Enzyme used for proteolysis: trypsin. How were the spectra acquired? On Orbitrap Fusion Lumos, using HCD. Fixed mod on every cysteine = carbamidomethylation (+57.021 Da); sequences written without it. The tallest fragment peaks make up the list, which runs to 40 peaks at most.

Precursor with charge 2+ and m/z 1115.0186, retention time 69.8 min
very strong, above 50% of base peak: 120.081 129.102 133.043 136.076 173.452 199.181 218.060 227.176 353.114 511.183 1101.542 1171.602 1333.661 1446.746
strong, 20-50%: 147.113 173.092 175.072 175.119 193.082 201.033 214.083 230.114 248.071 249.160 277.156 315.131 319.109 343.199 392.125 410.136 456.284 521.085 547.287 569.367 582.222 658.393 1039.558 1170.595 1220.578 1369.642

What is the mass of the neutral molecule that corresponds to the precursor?
The value is 2228.023 Da, the product of (m/z − 1.00728) and 2.

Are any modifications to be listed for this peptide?
The answer is no.

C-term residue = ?
Residue: serine (S).

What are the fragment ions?
193.082 = y2 +SS, 353.114 = y3 +C, 410.136 = y4 +G, 511.183 = y5 +T, 582.222 = y6 +A, 227.176 = b2 +LI, 456.284 = b4 +TQ, 569.367 = b5 +L, 1039.558 = b9, 1170.595 = b10 +M, 1333.661 = b11 +Y, 1446.746 = b12 +I, 175.072 = y2-H2O, 392.125 = y4-H2O, 199.181 = a2, 173.092 = int AT, 218.060 = int GC, 230.114 = int TQ, 248.071 = int CS, 249.160 = int YI-CO, 277.156 = int YI, 319.109 = int TGC, 343.199 = int ITQ, 120.081 = imm. F, 133.043 = imm. C(cam), 136.076 = imm. Y, 1171.602 = b10+i

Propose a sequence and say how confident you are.
LITQLFGEHMYISNATGCSS
Confidence: 99%